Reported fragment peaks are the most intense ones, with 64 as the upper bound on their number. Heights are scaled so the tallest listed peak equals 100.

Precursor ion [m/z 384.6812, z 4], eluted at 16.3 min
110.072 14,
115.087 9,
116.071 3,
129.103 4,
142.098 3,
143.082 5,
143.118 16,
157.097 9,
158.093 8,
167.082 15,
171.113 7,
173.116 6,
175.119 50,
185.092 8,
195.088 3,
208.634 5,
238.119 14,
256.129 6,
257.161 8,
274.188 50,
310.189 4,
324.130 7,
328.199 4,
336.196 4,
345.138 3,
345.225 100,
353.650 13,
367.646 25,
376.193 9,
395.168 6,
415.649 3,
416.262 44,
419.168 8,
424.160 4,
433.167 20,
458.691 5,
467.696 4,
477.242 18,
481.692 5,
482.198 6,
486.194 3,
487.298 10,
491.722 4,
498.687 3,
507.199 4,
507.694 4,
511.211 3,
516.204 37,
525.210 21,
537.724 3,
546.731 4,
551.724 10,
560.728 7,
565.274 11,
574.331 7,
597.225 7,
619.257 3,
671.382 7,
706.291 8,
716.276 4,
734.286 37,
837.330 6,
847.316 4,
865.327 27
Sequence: N(deam)GTHADHMPSAAAVR
Confidence: probable
Elemental formula: C62H98N22O22S
Theoretical neutral mass: 1534.6947 Da
Error: +0.7 ppm
Source protein: Killer protein of pyocin s3 (GPY51_13220, A0A6L9JLV3)
Position in protein: 441-455
Neutral mass: 1534.696 Da
Peak assignments: y1 at 175.119, y2 at 274.188, y3 at 345.225, y3++ at 173.116, y4 at 416.262, y4++ at 208.634, y5 at 487.298, y6 at 574.331, y7 at 671.382, y7++ at 336.196, b5 at 482.198, b6 at 597.225, b7 at 734.286, b7++ at 367.646, b8 at 865.327, b8++ at 433.167, b9++ at 481.692, b10++ at 525.210, b11++ at 560.728, y1-NH3 at 158.093, y2-NH3 at 257.161, y3-NH3 at 328.199, b7-H2O at 716.276, b8-H2O at 847.316, b8-H2O++ at 424.160, b10-H2O++ at 516.204, b11-H2O++ at 551.724, a7 at 706.291, a8 at 837.330, internal-AA-CO at 115.087, internal-AA at 143.082, internal-AV-CO at 143.118, internal-PS-CO at 157.097, internal-PS-H2O at 167.082, internal-AV at 171.113, internal-PS at 185.092, internal-PSA-H2O at 238.119, internal-PSA at 256.129, internal-HAD at 324.130, Imm-H at 110.072

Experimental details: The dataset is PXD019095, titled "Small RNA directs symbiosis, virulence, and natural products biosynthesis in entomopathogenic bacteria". The sample originates from Photorhabdus laumondii. Protein digestion was performed with trypsin. The mass spectrometer used for acquisition was Q Exactive.